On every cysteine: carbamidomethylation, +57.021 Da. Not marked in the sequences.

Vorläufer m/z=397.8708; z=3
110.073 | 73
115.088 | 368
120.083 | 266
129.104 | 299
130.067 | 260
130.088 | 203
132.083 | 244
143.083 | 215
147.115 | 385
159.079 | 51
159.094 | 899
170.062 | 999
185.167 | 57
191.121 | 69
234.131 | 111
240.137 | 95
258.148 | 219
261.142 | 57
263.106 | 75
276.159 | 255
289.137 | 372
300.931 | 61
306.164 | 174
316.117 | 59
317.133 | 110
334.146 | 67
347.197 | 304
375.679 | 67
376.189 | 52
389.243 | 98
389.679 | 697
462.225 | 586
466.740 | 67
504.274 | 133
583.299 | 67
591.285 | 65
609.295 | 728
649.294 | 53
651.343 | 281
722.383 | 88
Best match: TSAHLDYWAK [60%]
Precursor neutral mass: 1190.591 Da
Interpreted peaks: 159.094 imm(W) | 147.115 y1 | 129.104 y1-H2O | 130.088 y1-NH3 | 110.073 imm(H) | 466.740 y7^2+

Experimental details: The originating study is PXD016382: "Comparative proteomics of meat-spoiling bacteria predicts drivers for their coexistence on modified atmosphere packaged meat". Conditions of this sample: material: bacterial cells; medium: meat simulation medium; time: exponential growth phase. Protease: trypsin. Instrument = Q Exactive HF-X; fragmentation = HCD.